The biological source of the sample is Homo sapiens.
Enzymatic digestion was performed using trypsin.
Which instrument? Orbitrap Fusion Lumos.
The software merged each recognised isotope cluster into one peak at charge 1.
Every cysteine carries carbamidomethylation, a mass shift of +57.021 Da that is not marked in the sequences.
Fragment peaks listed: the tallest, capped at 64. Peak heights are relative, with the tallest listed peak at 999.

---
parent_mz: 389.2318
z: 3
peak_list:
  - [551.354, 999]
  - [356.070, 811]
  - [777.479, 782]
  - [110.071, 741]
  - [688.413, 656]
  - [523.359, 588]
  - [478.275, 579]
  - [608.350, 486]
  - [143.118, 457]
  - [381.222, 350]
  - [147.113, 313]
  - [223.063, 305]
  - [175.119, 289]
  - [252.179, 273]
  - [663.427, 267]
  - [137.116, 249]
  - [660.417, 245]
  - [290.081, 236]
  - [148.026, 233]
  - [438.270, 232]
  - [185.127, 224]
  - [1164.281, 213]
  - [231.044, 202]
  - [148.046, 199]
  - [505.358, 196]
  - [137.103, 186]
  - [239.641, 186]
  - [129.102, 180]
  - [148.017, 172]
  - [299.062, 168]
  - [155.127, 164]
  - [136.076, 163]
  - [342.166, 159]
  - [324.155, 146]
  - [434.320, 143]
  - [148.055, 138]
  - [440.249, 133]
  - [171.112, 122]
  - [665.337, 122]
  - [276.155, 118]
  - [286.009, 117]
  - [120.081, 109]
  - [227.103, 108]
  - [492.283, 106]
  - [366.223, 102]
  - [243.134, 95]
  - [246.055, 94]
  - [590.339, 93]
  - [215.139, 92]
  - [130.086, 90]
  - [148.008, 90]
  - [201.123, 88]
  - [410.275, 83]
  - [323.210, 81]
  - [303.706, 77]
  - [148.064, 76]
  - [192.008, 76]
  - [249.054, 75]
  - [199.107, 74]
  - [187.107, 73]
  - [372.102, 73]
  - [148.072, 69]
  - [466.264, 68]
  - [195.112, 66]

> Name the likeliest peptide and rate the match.
R[Label:13C(6)15N(4)]LSALHPPEK[Label:13C(6)15N(2)], probability 98%

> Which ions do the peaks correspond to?
155.127 (y1) | 381.222 (y3) | 478.275 (y4) | 239.641 (y4 2+) | 438.270 (b4) | 551.354 (b5) | 688.413 (b6) | 137.116 (y1-H2O) | 410.275 (a4) | 523.359 (a5) | 660.417 (a6) | 324.155 (internal PPE) | 110.071 (immonium H)

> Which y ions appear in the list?
y1, y3 and y4.

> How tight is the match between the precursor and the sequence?
Calc. m/z 389.2317, error +0.1 ppm.

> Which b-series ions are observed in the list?
b4, b5 and b6.